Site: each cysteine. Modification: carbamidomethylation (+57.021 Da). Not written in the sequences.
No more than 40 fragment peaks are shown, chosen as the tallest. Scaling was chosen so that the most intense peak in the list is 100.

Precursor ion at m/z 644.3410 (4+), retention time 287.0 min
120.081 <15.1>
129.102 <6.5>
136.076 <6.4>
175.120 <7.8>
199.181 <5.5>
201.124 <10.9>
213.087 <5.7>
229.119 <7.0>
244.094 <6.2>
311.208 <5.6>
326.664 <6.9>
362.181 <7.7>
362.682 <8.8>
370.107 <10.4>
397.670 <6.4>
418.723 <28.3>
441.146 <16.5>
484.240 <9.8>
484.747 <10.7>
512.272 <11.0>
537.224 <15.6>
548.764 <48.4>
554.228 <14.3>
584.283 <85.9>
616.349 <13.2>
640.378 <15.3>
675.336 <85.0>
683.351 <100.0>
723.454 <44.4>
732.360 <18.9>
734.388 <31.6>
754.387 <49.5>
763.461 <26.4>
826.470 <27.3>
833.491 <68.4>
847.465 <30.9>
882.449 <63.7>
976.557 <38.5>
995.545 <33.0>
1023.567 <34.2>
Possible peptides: {"RAESAHALMEALSASQSAAFATLLK": "probable"}
PTMs: none
Elemental formula: C111H184N32O36S
Calculated mass: 2573.3272 Da
Intensity explained: 28%
Backbone bonds with an ion: 6 of 24
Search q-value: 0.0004
From protein: Putative transmembrane protein (BN1205_069710, B9Q3H0)
Neutral mass: 2573.335 Da
Order taken from the database: R1-H6, L12-K25
Peaks accounted for:
immonium F: 120.08
y1-H2O: 129.10
b6++: 326.66
b7++: 362.18
b8++: 418.72
b9++: 484.24
b10++: 548.76
b11++: 584.28
b13-H2O++: 675.34

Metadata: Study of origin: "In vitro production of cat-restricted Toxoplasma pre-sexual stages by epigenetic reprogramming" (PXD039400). The study's record names Homo sapiens and Toxoplasma gondii RH. Sample details: strain: RH AP2XII-1 mAID / AP2XI-2 mAID; material: infected human foreskin fibroblast cells; genotype: AP2XII-1 and AP2XI-2 conditional double knockdown (auxin-inducible degron); treatment: indole-3-acetic acid (AP2 depletion); time: 48 h; medium: DMEM with 10% fetal bovine serum. Peptides were produced with trypsin as the protease. The mass spectrometer used for acquisition was Q Exactive HF.